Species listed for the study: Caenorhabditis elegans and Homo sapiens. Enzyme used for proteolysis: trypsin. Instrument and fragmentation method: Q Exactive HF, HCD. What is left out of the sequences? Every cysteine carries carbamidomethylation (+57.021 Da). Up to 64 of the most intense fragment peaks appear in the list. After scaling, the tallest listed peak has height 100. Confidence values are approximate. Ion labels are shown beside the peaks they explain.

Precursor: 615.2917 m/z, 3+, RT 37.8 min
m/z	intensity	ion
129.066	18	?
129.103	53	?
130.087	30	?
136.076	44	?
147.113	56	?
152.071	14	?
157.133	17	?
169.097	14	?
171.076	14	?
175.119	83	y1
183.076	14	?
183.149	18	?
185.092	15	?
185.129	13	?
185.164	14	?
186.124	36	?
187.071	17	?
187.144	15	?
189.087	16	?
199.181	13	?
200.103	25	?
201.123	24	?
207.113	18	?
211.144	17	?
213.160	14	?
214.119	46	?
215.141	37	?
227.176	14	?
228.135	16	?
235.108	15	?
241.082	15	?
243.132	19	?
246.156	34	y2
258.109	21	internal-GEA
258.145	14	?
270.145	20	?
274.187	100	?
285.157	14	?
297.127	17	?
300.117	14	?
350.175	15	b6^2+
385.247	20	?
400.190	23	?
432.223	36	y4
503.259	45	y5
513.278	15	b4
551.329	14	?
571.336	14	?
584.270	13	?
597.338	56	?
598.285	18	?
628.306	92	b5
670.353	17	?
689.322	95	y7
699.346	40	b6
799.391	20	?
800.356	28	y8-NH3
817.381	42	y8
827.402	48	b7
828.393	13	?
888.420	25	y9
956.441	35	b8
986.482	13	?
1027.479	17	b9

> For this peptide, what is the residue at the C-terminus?
It is arginine (R).

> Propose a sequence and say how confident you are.
RNELDAQEAQGEAGEAR
Chance of being right: 99%

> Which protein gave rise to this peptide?
Nulp1-pending protein (CELE_K07A12.1, P90919, Caenorhabditis elegans), residues 602 to 618.

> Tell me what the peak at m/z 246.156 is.
At m/z 246.156 the ion is y2, which denotes the last 2 residues (AR), charge 1+.